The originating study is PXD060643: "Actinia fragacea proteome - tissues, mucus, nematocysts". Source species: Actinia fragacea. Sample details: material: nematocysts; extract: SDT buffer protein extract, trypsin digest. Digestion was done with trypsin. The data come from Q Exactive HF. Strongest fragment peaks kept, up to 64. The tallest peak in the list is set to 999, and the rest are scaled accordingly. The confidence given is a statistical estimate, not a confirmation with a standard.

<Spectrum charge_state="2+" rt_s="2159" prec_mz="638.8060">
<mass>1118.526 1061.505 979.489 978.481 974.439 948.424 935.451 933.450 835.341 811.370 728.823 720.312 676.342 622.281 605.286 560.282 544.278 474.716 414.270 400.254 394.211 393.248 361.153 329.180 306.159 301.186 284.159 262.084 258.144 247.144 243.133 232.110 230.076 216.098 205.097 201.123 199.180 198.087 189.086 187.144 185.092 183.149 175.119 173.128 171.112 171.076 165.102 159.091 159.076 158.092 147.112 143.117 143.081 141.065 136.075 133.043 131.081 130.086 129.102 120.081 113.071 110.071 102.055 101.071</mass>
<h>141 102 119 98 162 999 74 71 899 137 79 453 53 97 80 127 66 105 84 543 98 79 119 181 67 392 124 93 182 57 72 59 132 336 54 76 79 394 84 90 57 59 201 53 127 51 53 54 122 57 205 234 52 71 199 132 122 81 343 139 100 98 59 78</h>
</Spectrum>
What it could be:
* ASGLLDC(cam)C(cam)PGVK: more likely than not
* ASGLIDC(cam)C(cam)PGVK: less likely
Annotated peaks for the first candidate:
mz,ion
129.10,y1-H2O
130.09,y1-NH3
131.08,a2
133.04,imm. C(cam)
141.07,b2-H2O
143.12,int(GL-CO)
147.11,y1
159.08,b2
171.11,int(GL)
198.09,b3-H2O
216.10,b3
258.14,int(SGL)
301.19,a4
329.18,b4
400.25,y4
474.72,y8²⁺
560.28,y5
720.31,y6
835.34,y7
948.42,y8
1061.51,y9
1118.53,y10